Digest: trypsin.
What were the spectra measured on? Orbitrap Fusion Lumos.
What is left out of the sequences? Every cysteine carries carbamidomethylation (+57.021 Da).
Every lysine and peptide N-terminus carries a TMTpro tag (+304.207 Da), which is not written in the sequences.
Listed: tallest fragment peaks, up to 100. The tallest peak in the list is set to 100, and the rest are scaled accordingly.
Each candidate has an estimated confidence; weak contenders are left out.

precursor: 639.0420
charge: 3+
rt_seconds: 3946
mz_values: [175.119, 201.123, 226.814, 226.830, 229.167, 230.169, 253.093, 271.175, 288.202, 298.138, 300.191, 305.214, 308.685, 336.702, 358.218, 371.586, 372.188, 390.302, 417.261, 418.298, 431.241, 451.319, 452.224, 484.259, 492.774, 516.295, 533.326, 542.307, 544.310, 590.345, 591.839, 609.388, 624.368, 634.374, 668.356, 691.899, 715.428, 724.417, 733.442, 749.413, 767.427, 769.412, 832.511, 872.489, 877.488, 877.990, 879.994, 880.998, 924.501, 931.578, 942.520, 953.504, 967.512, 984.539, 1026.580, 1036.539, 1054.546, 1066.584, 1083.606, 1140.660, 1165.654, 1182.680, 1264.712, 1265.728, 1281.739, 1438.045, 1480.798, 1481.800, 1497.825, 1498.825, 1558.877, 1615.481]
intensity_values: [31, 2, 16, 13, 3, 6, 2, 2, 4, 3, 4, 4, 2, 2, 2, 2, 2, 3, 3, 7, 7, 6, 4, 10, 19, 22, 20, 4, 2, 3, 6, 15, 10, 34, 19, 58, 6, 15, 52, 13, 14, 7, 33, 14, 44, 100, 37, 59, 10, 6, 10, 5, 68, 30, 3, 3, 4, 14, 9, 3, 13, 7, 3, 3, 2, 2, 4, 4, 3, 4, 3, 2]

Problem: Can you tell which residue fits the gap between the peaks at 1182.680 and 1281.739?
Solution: For a gap of 99.059, the match is valine (V), with residue mass 99.068.

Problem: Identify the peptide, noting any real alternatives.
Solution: LDTVVVPTNRPMIR 99%

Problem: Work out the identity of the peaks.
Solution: 967.512 (y8-NH3), 691.899 (y12^2+), 733.442 (b4), 634.374 (b3), 832.511 (b5), 175.119 (y1), 984.539 (y8), 516.295 (y4), 533.326 (b2), 492.774 (y8^2+), 1066.584 (y9-NH3), 1165.654 (y10-NH3), 749.413 (y13^2+), 484.259 (y8-NH3^2+), 1083.606 (y9), 418.298 (b1), 1182.680 (y10), 769.412 (y6-NH3), 931.578 (b6), 715.428 (b4-H2O), 591.839 (y10^2+), 1481.800 (y13-NH3 isotope), 542.307 (y9^2+), 300.191 (TVV internal), 305.214 (whole tag), 1480.798 (y13-NH3), 288.202 (y2), 1498.825 (y13 isotope), 390.302 (a1), 1264.712 (y11-NH3), 1497.825 (y13), 1281.739 (y11), 201.123 (TV internal), 336.702 (y5^2+), 271.175 (y2-NH3)

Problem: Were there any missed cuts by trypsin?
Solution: No missed sites.

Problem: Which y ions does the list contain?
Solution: y1, y2, y4, y5, y8, y9, y10, y11, y12 and y13.

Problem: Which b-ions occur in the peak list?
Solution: b1, b2, b3, b4, b5 and b6.